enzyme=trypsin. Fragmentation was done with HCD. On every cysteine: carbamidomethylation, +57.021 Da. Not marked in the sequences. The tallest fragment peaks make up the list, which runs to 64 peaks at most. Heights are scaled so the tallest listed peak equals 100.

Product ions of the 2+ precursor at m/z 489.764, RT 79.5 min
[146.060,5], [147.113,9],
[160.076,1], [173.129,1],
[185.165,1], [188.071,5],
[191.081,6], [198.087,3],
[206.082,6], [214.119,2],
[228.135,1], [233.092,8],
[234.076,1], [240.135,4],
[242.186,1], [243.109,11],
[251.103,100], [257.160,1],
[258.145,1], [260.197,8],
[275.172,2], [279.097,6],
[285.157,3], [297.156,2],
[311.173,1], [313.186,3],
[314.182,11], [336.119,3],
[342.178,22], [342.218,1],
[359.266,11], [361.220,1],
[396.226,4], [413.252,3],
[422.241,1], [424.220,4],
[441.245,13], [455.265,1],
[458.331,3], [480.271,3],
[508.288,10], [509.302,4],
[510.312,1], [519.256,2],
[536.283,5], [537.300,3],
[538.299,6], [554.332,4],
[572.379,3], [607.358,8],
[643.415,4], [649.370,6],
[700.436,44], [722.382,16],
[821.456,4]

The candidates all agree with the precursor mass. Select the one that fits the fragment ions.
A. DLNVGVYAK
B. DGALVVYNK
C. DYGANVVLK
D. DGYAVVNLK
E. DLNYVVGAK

Option C. Count the b and y ions that match: 2 for A, 2 for B, 9 for C, 5 for D and 2 for E.

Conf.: 0.99
Ion assignments:
- 147.113: y1
- 214.119: internal NV
- 242.186: y2-H2O
- 243.109: internal GAN
- 251.103: a2
- 260.197: y2
- 279.097: b2
- 285.157: internal ANV
- 313.186: internal NVV
- 336.119: b3
- 342.178: internal GANV
- 359.266: y3
- 458.331: y4
- 572.379: y5
- 643.415: y6
- 700.436: y7